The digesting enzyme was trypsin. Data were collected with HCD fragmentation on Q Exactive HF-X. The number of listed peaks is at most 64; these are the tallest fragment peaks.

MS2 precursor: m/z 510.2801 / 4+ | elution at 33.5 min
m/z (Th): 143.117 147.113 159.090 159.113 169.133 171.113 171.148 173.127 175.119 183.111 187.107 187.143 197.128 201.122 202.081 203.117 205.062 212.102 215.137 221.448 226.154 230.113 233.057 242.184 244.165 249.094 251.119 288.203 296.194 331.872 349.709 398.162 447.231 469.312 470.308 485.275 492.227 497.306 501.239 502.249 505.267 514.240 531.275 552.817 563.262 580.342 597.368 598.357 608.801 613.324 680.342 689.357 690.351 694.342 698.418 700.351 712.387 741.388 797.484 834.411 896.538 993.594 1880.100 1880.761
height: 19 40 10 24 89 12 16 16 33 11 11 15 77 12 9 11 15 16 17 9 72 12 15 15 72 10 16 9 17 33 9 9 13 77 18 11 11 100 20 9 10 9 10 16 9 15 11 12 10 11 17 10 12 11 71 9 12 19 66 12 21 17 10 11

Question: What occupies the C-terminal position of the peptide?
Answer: Residue: lysine (K).

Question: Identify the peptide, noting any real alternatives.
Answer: IKELNNTCEPVVTQPKPK
Match confidence: 99%
Other contenders: nothing close

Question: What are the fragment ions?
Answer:
497.306 y9(2+)
169.133 int. PV-CO
469.312 y4
197.128 int. PV
226.154 y2-H2O
244.165 y2
698.418 y6
797.484 y7
147.113 y1
331.872 y9(3+)
896.538 y8
993.594 y9
296.194 int. PVV
552.817 y10-H2O(2+)
212.102 int. TQ-H2O
173.127 int. VT-CO
233.057 int. CE
205.062 int. TC
242.184 b2
580.342 b5-H2O
201.122 int. VT
712.387 b6
230.113 int. TQ
598.357 b5
613.324 y11(2+)
183.111 int. VT-H2O
597.368 y5
563.262 b10-NH3(2+)
514.240 b9-H2O(2+)
349.709 y6(2+)

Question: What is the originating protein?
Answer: Heat shock protein 105 kDa (HSPH1, Q92598), residues 789 to 806.